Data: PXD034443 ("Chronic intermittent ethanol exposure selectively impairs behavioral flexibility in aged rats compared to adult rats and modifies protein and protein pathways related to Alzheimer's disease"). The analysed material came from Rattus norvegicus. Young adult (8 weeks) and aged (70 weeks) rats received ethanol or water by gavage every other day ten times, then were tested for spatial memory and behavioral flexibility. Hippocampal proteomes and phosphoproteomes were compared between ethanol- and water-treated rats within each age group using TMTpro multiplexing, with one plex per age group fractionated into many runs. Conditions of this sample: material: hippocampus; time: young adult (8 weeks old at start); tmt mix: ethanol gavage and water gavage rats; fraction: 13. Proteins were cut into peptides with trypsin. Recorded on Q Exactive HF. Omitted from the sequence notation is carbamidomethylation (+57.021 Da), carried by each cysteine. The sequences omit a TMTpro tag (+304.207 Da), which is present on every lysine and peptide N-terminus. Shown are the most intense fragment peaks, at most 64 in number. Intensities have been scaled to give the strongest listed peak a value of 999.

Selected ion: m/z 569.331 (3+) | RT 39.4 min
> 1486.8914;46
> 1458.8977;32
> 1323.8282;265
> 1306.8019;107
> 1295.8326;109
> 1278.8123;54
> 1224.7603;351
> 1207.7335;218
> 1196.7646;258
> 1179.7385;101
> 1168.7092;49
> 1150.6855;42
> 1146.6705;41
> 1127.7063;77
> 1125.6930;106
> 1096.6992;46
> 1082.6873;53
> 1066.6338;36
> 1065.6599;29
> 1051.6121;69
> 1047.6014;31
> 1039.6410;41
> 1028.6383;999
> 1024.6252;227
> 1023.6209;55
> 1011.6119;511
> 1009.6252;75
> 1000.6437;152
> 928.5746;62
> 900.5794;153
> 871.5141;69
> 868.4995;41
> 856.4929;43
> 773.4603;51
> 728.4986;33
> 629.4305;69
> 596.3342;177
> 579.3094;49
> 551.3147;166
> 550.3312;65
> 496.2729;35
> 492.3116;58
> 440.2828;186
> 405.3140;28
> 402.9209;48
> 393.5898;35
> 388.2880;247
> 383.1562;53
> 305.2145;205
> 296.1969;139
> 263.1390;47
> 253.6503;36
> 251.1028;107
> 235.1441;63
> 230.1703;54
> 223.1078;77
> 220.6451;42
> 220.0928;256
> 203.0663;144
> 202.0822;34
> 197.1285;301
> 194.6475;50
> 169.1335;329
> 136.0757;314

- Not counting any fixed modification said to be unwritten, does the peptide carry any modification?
  The answer is no.

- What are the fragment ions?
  {"y2": 220.0928, "y3": 383.1562, "b2": 596.3342, "b3": 1028.6383, "b4": 1125.6930, "b5": 1224.7603, "b6": 1323.8282, "b7": 1486.8914, "y2-H2O": 202.0822, "y2-NH3": 203.0663, "b2-NH3": 579.3094, "b3-NH3": 1011.6119, "b5-NH3": 1207.7335, "b6-NH3": 1306.8019, "a3": 1000.6437, "a5": 1196.7646, "a6": 1295.8326, "a7": 1458.8977, "int. PV-CO": 169.1335, "int. PV": 197.1285, "int. YS-CO": 223.1078, "int. VY-CO": 235.1441, "int. YS": 251.1028, "int. VY": 263.1390, "int. PVV": 296.1969, "int. KPV": 629.4305, "int. KPVV": 728.4986, "imm. Y": 136.0757, "whole tag": 305.2145}

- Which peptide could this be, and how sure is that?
  QYKPVVYSN (near certain, 99%)

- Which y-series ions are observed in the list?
  y2 and y3.